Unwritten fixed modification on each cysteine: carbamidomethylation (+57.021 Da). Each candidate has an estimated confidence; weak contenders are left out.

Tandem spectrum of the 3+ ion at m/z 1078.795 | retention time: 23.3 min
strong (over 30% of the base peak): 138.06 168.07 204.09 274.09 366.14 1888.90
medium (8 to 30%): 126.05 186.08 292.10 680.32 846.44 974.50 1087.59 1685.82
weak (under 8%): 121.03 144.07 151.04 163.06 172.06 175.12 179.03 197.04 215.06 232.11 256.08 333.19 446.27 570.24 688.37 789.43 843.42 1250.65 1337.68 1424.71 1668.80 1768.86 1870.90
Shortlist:
  FN[+1548.5448]SSYLQGTNQITGR	90%
Elemental formula: C131H208N26O68
Monoisotopic mass: 3233.3617 Da
Matched intensity: 87%
Bonds covered: 11 of 14
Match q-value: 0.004
From protein: Apolipoprotein B-100 (APOB, P04114)
Location: 1522-1536
Protein's organism: Homo sapiens
Annotated peaks: 138.06 oxonium HexNAc fragment, 144.07 oxonium HexNAc fragment, 168.07 oxonium HexNAc-2H2O, 175.12 y1, 186.08 oxonium HexNAc-H2O, 204.09 oxonium HexNAc, 274.09 oxonium NeuAc-H2O, 292.10 oxonium NeuAc, 333.19 y3, 366.14 oxonium HexHexNAc, 446.27 y4, 688.37 y6, 789.43 y7, 843.42 Y0++, 846.44 y8, 974.50 y9, 1087.59 y10, 1250.65 y11, 1337.68 y12, 1424.71 y13, 1685.82 Y0, 1888.90 Y1

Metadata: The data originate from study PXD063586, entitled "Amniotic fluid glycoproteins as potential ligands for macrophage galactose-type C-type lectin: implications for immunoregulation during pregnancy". Source organism: Homo sapiens. Cleavage enzyme: trypsin. The spectra were recorded on Orbitrap Exploris 480.